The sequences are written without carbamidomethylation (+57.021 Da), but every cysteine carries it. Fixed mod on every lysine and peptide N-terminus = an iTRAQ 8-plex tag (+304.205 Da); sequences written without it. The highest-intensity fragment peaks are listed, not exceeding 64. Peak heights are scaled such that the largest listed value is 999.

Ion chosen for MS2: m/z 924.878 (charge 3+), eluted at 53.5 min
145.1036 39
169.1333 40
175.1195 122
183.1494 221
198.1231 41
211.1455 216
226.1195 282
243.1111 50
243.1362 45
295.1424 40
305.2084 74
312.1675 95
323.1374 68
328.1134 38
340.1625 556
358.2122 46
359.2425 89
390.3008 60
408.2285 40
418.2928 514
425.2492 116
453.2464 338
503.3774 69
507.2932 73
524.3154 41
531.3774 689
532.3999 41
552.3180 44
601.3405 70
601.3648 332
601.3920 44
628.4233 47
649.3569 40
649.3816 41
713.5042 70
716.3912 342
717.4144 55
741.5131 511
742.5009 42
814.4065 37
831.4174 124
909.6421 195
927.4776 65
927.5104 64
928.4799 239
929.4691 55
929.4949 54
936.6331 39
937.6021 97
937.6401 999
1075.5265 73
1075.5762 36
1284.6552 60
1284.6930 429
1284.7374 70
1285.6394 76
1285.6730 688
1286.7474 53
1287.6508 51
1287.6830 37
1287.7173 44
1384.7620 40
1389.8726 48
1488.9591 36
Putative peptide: LLPLPVPQNLVPIFPNDLELAR - 99%
Formula: C124[13C]7H214N31[15N]O33 | Bond coverage: 12 of 21 | Observed mass: 2771.612 Da | Order not fixed by the main ion series: P5-V6, P7-L10, P12-F14, P15-N16, L18-E19, L20-A21
Matched peaks: [(175.1195, "y1"), (183.1494, "int LP-CO"), (198.1231, "int PQ-CO"), (211.1455, "int LP"), (226.1195, "int PQ"), (340.1625, "int PQN"), (358.2122, "int PIF"), (359.2425, "y3"), (390.3008, "a1"), (418.2928, "b1"), (453.2464, "int PQNL"), (503.3774, "a2"), (531.3774, "b2"), (601.3648, "y5"), (628.4233, "b3"), (716.3912, "y6"), (741.5131, "b4"), (909.6421, "a6"), (927.4776, "y8"), (937.6401, "b6"), (1284.6930, "y11"), (1389.8726, "b10"), (1488.9591, "b11")]

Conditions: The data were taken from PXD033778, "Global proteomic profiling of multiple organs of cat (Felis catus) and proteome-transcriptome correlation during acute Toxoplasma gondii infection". Species sampled: Felis catus. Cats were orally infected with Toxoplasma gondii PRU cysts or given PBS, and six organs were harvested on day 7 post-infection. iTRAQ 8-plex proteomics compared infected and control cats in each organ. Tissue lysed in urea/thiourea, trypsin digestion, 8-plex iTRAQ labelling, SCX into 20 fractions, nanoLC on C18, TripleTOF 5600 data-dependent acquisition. Recorded for this sample: time: 7 days post-infection. Digestion of the proteins employed trypsin. Spectrometer: TripleTOF 5600.